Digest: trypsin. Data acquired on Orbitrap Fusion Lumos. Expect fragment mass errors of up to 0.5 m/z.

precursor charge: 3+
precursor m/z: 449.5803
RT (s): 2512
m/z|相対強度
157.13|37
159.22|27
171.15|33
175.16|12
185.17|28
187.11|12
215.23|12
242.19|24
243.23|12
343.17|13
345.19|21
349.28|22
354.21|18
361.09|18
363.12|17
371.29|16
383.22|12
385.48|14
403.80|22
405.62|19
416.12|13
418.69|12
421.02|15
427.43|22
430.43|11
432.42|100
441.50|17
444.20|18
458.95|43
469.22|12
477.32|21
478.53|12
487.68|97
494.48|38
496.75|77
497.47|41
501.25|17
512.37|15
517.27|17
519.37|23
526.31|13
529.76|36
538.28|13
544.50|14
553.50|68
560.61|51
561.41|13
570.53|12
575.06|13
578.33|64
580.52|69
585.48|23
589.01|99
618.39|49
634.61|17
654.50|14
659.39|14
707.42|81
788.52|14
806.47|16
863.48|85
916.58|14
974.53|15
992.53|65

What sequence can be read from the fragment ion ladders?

Precursor neutral mass is 1345.719 Da (m/z 449.5803, charge state 3+).

With water plus a proton (19.018) as the starting point, the y ladder from the C-terminus reads:
y1 175.16: +156.14 = R
y3 349.28: +174.12 = tentatively S + S
y4 477.32: +128.04 = K/Q
y5 578.33: +101.01 = T
y6 707.42: +129.09 = E
y7 806.47: +99.05 = V
y8 863.48: +57.01 = G
y9 992.53: +129.05 = E
What is left from the last y ion to MH+: 354.20 = a gap of unknown composition

b series, read from the N-terminus, beginning at a proton (1.007):
b2 171.15: +170.14 = a gap (could be A + V, or G + L/I, in either order)
b3 242.19: +71.04 = A

Across the two ladders, b 242.19 to the complement of y 992.53: 113.01 = L/I

Combined: <170.14>ALEGVET(K/Q)<174.12>R. These steps give only the mass of each gap. L stands for leucine or isoleucine, which have the same mass.

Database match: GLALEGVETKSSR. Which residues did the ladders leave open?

Gap 170.14 -> GL (170.106)
Gap 174.12 -> SS (174.064)
Peptide mass: 1345.720 Da (calculated).

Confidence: near certain
Fragment matches: y(1)+ 175.16 | y(3)+ 349.28 | y(4)+ 477.32 | y(5)+ 578.33 | y(6)+ 707.42 | y(6)++ 354.21 | y(7)+ 806.47 | y(7)++ 403.80 | y(8)+ 863.48 | y(8)++ 432.42 | y(9)+ 992.53 | y(9)++ 496.75 | y(10)++ 553.50 | y(11)++ 589.01 | b(2)+ 171.15 | b(3)+ 242.19 | b(8)++ 385.48 | y(1)-H2O+ 157.13 | y(9)-H2O+ 974.53